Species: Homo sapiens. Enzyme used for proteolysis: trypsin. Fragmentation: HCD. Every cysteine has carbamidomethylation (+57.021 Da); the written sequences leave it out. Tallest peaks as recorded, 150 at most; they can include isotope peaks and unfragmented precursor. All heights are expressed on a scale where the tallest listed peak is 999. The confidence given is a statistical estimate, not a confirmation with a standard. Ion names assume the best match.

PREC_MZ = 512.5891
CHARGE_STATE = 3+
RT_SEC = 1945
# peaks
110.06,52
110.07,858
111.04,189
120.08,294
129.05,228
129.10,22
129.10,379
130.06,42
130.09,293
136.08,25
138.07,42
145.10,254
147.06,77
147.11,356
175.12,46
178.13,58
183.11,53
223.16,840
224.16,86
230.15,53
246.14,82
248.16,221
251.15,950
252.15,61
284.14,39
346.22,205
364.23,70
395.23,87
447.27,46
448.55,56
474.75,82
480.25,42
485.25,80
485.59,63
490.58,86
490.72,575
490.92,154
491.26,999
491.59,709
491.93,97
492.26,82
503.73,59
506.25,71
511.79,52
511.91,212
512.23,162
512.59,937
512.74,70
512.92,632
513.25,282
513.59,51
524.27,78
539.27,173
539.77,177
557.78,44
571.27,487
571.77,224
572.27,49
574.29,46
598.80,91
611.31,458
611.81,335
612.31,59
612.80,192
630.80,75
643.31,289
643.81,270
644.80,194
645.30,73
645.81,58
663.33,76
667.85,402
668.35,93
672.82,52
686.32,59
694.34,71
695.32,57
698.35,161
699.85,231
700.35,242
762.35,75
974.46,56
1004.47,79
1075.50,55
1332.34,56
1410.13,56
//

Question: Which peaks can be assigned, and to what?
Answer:
  147.11 y1 +K
  248.16 y2 +T
  395.23 y3 +F
  524.27 y4 +E
  643.31 y10²⁺
  699.85 y11²⁺ +L
  251.15 b2 +HL
  364.23 b3 +L
  571.27 b9²⁺
  644.80 b10²⁺ +F
  695.32 b11²⁺ +T
  129.10 y1-H2O
  130.09 y1-NH3
  230.15 y2-H2O
  611.31 y10-CH4SO²⁺
  667.85 y11-CH4SO²⁺
  346.22 b3-H2O
  447.27 b4-H2O
  686.32 b11-H2O²⁺
  223.16 a2
  491.26 parent-CH4SO³⁺
  512.59 parent³⁺
  110.07 Imm-H
  120.08 Imm-F
  224.16 a2 isotope
  252.15 b2 isotope
  491.59 parent-CH4SO³⁺ isotope
  491.93 parent-CH4SO³⁺ 2nd isotope
  492.26 parent-CH4SO³⁺ 3rd isotope
  512.92 parent³⁺ isotope
  513.25 parent³⁺ 2nd isotope
  513.59 parent³⁺ 3rd isotope
  571.77 b9²⁺ isotope
  572.27 b9²⁺ 2nd isotope
  611.81 y10-CH4SO²⁺ isotope
  612.31 y10-CH4SO²⁺ 2nd isotope
  643.81 y10²⁺ isotope
  645.30 b10²⁺ isotope
  668.35 y11-CH4SO²⁺ isotope
  700.35 y11²⁺ isotope

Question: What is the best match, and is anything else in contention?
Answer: {"HLLTM[Oxidation]REDEFTK": "99%"}